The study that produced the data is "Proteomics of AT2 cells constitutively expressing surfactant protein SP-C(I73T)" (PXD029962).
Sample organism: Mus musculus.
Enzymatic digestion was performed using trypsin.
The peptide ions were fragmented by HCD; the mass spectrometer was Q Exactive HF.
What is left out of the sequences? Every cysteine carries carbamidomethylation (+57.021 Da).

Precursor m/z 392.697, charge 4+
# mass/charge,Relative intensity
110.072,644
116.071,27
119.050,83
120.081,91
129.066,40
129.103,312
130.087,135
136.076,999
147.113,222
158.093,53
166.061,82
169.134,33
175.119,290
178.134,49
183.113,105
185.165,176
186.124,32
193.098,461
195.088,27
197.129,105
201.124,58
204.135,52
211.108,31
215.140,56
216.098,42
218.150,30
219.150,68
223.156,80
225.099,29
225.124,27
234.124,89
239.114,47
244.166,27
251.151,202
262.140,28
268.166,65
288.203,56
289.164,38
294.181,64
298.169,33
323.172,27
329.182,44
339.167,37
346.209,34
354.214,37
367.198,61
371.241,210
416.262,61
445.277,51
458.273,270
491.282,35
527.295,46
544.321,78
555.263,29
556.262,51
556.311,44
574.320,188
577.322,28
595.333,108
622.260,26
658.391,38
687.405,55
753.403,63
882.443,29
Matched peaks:
- y1 +R, 175.12
- y3 +PV, 371.24
- y3++, 186.12
- y4 +S, 458.27
- y5 +H, 595.33
- y5++, 298.17
- y7 +GT, 753.40
- y8 +E, 882.44
- y1-NH3, 158.09
- y3-NH3, 354.21
- y5-H2O, 577.32
- y5-H2O++, 289.16
- a2, 193.10
- internal-PV-CO, 169.13
- internal-PV, 197.13
- internal-TN, 216.10
- internal-LH-CO, 223.16
- internal-HS, 225.10
- internal-HT, 239.11
- internal-LH, 251.15
- immonium H, 110.07
- immonium Y, 136.08
Best candidate: GYLHTNEGTHSPVR
P(correct): 90%
Calculated mass: 1566.7539 Da | Share of listed intensity explained: 57% | Bonds covered: 6 of 13 | Protein match: Solute carrier family 25 member 35 (Slc25a35, Q5SWT3) | Taxon: Mus musculus | Observed mass: 1566.759 Da | Order not fixed by the main ion series: G1-N6, G8-T9, P12-V13